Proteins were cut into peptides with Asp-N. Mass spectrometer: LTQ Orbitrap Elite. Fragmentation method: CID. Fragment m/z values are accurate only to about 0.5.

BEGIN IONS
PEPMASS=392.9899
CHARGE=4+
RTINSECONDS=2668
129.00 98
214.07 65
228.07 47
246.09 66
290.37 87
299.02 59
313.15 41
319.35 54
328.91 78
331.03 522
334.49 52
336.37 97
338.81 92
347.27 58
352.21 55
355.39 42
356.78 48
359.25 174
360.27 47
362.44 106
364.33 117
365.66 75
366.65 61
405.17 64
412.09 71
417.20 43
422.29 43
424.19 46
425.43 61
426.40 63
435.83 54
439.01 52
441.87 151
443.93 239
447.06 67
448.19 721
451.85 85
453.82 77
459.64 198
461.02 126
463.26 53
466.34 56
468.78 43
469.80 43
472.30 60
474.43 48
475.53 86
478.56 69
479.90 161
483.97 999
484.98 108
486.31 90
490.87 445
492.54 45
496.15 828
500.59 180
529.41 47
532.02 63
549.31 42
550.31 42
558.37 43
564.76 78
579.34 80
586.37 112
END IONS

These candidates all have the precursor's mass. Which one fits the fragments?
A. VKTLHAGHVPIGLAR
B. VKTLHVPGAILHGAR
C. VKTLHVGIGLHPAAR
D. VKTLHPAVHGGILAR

D
Ion types: b and y; matched: 16 for A, 13 for B, 11 for C and 24 for D.

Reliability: 99%
Identified fragments: y10++ = 496.15; y13+++ = 448.19; y10+++ = 331.03; y14+++ = 490.87; y3 = 359.25; y6 = 586.37; y7++ = 362.44; b6++ = 338.81; b5++ = 290.37; b5 = 579.34; y2 = 246.09; y4 = 472.30; y5 = 529.41; y3 isotope = 360.27; b11++ = 549.31